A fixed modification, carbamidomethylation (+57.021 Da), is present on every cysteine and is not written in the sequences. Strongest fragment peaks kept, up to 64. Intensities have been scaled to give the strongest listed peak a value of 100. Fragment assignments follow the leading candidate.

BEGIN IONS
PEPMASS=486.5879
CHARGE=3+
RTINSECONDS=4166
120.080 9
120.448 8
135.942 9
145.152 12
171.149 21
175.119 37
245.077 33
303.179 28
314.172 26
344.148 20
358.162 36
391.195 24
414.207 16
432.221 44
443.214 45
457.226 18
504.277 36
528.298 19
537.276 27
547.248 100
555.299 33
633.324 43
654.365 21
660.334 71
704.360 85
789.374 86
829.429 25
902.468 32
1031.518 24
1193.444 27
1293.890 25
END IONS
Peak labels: {"y4": 547.248, "y6": 789.374, "y5": 660.334, "b4": 443.214, "y3": 432.221, "y1": 175.119, "internal-DEI": 358.162, "internal-DE": 245.077, "y2": 303.179, "b3": 314.172, "a2": 171.149, "internal-VDE": 344.148, "y3-H2O": 414.207}
Potential peptides:
  VVDEILELDEQR (near certain, 99%)
Modifications: none
Calculated mass: 1456.7409 Da
Mass error: +0.6 ppm
Backbone bonds with an ion: 8 of 11
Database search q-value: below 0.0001
Species: Staphylococcus aureus
Observed mass: 1456.742 Da

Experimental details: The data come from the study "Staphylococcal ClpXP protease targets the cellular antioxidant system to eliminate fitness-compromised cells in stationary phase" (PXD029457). Organism(s): Staphylococcus aureus. Protease for the digest: trypsin. Instrument of acquisition: Orbitrap Fusion Lumos.